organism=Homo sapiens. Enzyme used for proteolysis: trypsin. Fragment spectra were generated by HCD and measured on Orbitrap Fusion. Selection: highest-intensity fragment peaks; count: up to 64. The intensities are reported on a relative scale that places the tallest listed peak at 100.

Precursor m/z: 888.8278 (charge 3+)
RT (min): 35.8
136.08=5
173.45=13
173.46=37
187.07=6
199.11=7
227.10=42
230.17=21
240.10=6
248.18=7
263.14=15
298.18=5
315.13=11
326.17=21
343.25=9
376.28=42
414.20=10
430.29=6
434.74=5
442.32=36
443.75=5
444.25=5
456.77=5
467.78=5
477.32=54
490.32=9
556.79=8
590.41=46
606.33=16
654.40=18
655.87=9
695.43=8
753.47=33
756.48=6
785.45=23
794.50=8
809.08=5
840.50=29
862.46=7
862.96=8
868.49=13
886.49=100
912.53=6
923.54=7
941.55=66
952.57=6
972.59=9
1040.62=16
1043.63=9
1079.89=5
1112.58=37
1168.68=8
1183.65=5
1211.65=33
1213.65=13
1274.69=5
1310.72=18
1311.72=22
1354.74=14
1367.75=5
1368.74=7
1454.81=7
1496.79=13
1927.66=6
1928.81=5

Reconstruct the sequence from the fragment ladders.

Precursor m/z 888.8278, charge 3+, neutral mass 2663.462 Da.

y ions: C-terminus first, starting mass water plus a proton (19.018):
y1 376.28: +357.26 = K(+229.16)
y2 477.32: +101.04 = T
y3 590.41: +113.09 = L/I
y4 753.47: +163.06 = Y
y5 840.50: +87.03 = S
y6 941.55: +101.05 = T
y7 1040.62: +99.07 = V
y8 1168.68: +128.06 = Q
y ion 1354.74: +186.06 = possibly W, or A + D, or E + G (order not shown)
Interval from the last y ion to the full peptide (MH+): 1309.73 = an unresolved gap

b ladder as read from the N-terminus, with a proton (1.007) as the base:
b1 343.25: +342.24 = L/I with the terminal +229.16
b2 442.32: +99.07 = V
b4 654.40: +212.08 = possibly D + P (order not shown)
b5 785.45: +131.05 = M
b6 886.49: +101.04 = T
b8 1112.58: +226.09 = possibly E + P (order not shown)
b9 1211.65: +99.07 = V
b10 1310.72: +99.07 = V
b11 1367.75: +57.03 = G
b12 1496.79: +129.04 = E

Putting the steps together: (tmt)-LV<212.08>MT<226.09>VVGEQVTSYLTK(tmt). This is not a full sequence. L is written for L/I.

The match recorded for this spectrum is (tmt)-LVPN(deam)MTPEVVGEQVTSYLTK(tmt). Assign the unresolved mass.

- PN(deam): calculated 212.080, observed 212.08
- PE: calculated 226.095, observed 226.09
Calculated mass 2663.450 Da; observed 2663.462 Da.

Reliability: 98%
Ion assignments: 886.49 [b6], 941.55 [y6], 477.32 [y2], 590.41 [y3], 376.28 [y1], 227.10 [internal PE], 1112.58 [b8], 442.32 [b2], 753.47 [y4], 1211.65 [b9], 840.50 [y5], 785.45 [b5], 1311.72 [b10 iso1], 326.17 [internal PEV], 230.17 [tag ion], 1310.72 [b10], 654.40 [b4], 1040.62 [y7], 1354.74 [y10], 868.49 [b6-H2O], 1496.79 [b12], 315.13 [internal GEQ], 414.20 [internal VGEQ], 343.25 [b1], 1168.68 [y8], 199.11 [internal TP], 923.54 [y6-H2O], 187.07 [internal GE], 1367.75 [b11], 1183.65 [a9], 136.08 [immonium Y]